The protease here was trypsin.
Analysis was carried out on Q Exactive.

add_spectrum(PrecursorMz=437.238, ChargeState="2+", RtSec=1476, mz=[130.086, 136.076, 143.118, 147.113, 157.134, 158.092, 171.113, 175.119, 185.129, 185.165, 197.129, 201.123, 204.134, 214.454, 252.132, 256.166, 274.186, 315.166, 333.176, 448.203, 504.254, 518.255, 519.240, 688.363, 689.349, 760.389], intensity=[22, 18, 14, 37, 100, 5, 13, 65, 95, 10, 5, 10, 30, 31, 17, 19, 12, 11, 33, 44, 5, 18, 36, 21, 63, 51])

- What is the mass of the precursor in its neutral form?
  The m/z less the proton mass (1.00728), all multiplied by 2, is 872.461 Da.

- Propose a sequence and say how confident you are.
  IAAVAN[Deamidated]Q[Deamidated]GK
Probability: 98%

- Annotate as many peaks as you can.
  y1 (147.113) | y2 (204.134) | y3 (333.176) | y4 (448.203) | y5 (519.240) | y7 (689.349) | y8 (760.389) | b2 (185.129) | b3 (256.166) | y1-NH3 (130.086) | y3-H2O (315.166) | a2 (157.134) | int(AV-CO) (143.118) | int(AV) (171.113)

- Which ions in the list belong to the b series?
  b2 and b3.

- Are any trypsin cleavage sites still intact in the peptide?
  Count: 0.

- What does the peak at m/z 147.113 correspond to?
  Peak at m/z 147.113, assigned y1: the last residue (K), charge 1+.

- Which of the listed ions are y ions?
  y1, y2, y3, y4, y5, y7 and y8.